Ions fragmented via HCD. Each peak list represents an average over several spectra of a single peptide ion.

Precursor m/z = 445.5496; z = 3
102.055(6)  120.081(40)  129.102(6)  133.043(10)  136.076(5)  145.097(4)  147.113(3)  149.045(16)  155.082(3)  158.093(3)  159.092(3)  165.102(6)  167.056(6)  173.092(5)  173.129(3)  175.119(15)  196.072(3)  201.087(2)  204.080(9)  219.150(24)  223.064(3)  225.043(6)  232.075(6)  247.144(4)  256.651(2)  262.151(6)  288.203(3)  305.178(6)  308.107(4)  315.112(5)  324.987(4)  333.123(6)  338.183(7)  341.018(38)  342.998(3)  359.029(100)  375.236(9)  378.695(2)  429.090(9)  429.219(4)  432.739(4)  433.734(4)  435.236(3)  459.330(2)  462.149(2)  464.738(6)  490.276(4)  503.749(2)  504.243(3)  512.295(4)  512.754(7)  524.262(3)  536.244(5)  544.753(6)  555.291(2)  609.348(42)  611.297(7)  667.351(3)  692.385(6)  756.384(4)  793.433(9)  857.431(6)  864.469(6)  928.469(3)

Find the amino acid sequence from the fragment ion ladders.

The uncharged mass of the precursor at m/z 445.5496 (3+) is 1333.627 Da.

Take water plus a proton (19.018) as the start and read the y series from the C-terminus:
y1 175.119: +156.101 = R
y2 262.151: +87.032 = S
y3 375.236: +113.085 = L/I
y4 512.295: +137.059 = H
y5 609.348: +97.053 = P
y6 756.384: +147.036 = M(+15.99)
y7 857.431: +101.047 = T
y8 928.469: +71.038 = A
What remains between the final y ion and the whole peptide (MH+)? 406.17 = a stretch that the mass alone does not identify

The steps fix {406.17}ATM(+15.99)PHLSR, where a mass stands for residues that they leave open. Leu and Ile weigh the same, so both are written L.

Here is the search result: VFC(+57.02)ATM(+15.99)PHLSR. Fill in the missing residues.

VFC(+57.02) accounts for the 406.17 gap (calc. 406.167).
Total: 1333.627 Da calculated, 1333.627 Da from the precursor.

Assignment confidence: 0.99
Labelled peaks: {"175.119": "y1 +R", "262.151": "y2 +S", "375.236": "y3 +L", "512.295": "y4 +H", "256.651": "y4++", "609.348": "y5 +P", "305.178": "y5++", "756.384": "y6 +M(+15.99)", "378.695": "y6++", "857.431": "y7 +T", "429.219": "y7++", "928.469": "y8 +A", "464.738": "y8++", "544.753": "y9++ +C(+57.02)", "247.144": "b2 +VF", "158.093": "y1-NH3", "692.385": "y6-CH4SO", "793.433": "y7-CH4SO", "864.469": "y8-CH4SO", "432.739": "y8-CH4SO++", "512.754": "y9-CH4SO++", "536.244": "y9-NH3++", "219.150": "a2", "315.112": "int C(+57.02)AT-H2O", "333.123": "int C(+57.02)AT", "338.183": "int HLS", "435.236": "int PHLS", "120.081": "Imm-F", "133.043": "Imm-C(cam)"}